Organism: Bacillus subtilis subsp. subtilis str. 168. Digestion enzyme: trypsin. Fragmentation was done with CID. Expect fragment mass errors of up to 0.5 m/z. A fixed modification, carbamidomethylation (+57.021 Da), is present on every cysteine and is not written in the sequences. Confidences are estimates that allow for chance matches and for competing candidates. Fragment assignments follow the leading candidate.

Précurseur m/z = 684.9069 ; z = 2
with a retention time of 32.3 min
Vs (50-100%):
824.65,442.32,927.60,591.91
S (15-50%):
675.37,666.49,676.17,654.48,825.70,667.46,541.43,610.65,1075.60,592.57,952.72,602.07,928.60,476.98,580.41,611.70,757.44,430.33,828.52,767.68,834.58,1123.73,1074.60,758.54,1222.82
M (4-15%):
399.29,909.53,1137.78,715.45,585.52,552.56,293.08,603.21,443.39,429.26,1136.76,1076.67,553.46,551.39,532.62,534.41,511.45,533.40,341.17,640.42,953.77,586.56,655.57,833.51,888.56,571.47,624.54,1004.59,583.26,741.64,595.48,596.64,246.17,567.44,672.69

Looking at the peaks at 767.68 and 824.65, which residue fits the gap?
The gap amounts to 56.97; the matching residue is glycine (G) at residue mass 57.02.

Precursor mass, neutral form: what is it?
Multiplying (m/z − 1.00728) by 2 gives a neutral mass of 1367.799 Da.

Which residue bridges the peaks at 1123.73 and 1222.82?
A residue mass of 99.07, that of valine (V), matches the observed gap of 99.09.

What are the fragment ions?
y2 +VK = 246.17, y4 +PV = 442.32, y5 +V = 541.43, y6 +L = 654.48, y7 +L = 767.68, y8 +G = 824.65, y9 +K = 952.72, y9 2+ = 476.98, y11 2+ +TE = 591.91, b7 = 715.45, b8 +L = 828.52, b9 +V = 927.60, b11 +PV = 1123.73, b12 +V = 1222.82, b4-H2O = 399.29, b9-H2O = 909.53, y4 isotope = 443.39, y6 isotope = 655.57, y8 isotope = 825.70, b9 isotope = 928.60, y9 isotope = 953.77

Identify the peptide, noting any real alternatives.
ADTEKGLLVPVVK
How sure: 99%

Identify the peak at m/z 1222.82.
For m/z 1222.82, the assignment is b12: the first 12 residues (ADTEKGLLVPVV), charge 1+.

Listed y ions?
y2, y4, y5, y6, y7, y8, y9 and y11.

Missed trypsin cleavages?
1 missed, following K5.